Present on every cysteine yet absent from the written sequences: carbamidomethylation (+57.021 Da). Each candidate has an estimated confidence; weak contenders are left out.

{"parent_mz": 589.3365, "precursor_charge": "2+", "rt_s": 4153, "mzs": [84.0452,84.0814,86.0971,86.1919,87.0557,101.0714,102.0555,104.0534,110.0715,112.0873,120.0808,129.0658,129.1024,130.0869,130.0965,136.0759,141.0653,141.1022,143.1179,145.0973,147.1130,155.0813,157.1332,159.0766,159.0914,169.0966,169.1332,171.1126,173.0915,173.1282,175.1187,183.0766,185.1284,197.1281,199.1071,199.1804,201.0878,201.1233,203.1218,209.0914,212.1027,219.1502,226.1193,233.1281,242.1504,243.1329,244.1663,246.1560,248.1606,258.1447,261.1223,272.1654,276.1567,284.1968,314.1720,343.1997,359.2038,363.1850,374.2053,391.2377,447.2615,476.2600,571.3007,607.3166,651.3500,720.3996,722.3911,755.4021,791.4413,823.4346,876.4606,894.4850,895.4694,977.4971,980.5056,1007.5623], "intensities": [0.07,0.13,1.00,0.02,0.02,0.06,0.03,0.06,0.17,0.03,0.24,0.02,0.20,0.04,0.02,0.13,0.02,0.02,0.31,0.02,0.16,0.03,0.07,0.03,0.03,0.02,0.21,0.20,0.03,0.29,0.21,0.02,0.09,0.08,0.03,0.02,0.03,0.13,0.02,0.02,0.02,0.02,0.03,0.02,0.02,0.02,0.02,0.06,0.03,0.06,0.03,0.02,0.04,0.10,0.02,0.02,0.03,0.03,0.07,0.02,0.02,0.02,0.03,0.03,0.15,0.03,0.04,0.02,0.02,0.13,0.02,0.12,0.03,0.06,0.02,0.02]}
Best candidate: GILATAPYLMK - secure
Modifications: none
Elemental formula: C55H92N12O14S
Precursor mass error: +0.7 ppm
Intensity explained: 56%
Bond coverage: 7 of 10
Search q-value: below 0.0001
Organism: Myxococcus xanthus
Precursor neutral mass: 1176.658 Da
Residues whose order the peaks leave open: G1-I2, P7-Y8, L9-M10
What each peak is:
* 84.0814 = imm. K-NH3
* 86.0971 = imm. L/I
* 104.0534 = imm. M
* 129.1024 = y1-H2O+
* 130.0869 = y1-NH3+
* 136.0759 = imm. Y
* 141.1022 = int. AP-CO
* 143.1179 = a2+
* 145.0973 = int. AT-CO
* 147.1130 = y1+
* 155.0813 = int. AT-H2O
* 157.1332 = int. LA-CO
* 169.0966 = int. AP
* 171.1126 = b2+
* 173.0915 = int. AT
* 185.1284 = int. LA
* 233.1281 = int. PY-CO
* 261.1223 = int. PY
* 284.1968 = b3+
* 374.2053 = int. PYL
* 391.2377 = y3+
* 651.3500 = y5+
* 722.3911 = y6+
* 823.4346 = y7+
* 876.4606 = y8-H2O+
* 894.4850 = y8+
* 1007.5623 = y9+

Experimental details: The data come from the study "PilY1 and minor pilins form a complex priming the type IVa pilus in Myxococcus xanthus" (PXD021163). The sample was taken from Myxococcus xanthus DK 1622. The sample: strain: DK1622 derivative. The digesting enzyme was trypsin. Data acquired on Q Exactive.